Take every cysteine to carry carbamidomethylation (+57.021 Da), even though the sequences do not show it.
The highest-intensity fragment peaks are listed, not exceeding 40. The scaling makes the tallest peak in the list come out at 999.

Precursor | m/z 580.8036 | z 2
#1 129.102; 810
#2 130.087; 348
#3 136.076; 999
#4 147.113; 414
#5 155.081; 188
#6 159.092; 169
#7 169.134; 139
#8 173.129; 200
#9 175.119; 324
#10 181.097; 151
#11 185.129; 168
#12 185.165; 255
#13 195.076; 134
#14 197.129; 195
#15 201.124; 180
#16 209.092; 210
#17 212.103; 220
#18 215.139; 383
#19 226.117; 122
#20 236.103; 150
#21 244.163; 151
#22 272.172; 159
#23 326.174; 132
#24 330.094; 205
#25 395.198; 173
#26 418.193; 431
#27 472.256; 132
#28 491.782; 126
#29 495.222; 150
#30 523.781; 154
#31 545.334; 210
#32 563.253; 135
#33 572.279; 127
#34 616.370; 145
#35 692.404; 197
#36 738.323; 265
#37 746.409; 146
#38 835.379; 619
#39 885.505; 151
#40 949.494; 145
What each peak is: {"y1-H2O": 129.102, "y1-NH3": 130.087, "y1": 147.113, "b2-NH3": 195.076, "b2": 212.103, "y3": 395.198, "y10-CH4SO^2": 491.782, "y10^2": 523.781, "y6": 692.404, "y9-CH4SO": 885.505, "y9": 949.494}
First choice: NPGAELALTM(ox)K
Probability correct: 0.99
PTMs: oxidation on M10
Calculated monoisotopic mass: 1159.5907 Da
Precursor error: +1.7 ppm
Cleavages seen: 5 of 10
Protein match: Multiple inositol polyphosphate phosphatase 1 (A0A8R2AR02)
Taxon: Bombyx mori
Order not fixed by the main ion series: G3-E5, L6-L8, T9-M10
Likely also present: EPVPGWTCSK (2+, m/z 580.77): b3 326.174, y4 495.222, y6 738.323, y7 835.379

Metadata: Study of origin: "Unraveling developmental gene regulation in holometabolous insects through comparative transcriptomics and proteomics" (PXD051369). Sample organism: Bombyx mori. Sample conditions: material: whole animal; time: pupa, day 3 post-pupation; stage: pupa. Digestion of the proteins employed trypsin. How were the spectra acquired? On Orbitrap Exploris 480, using HCD.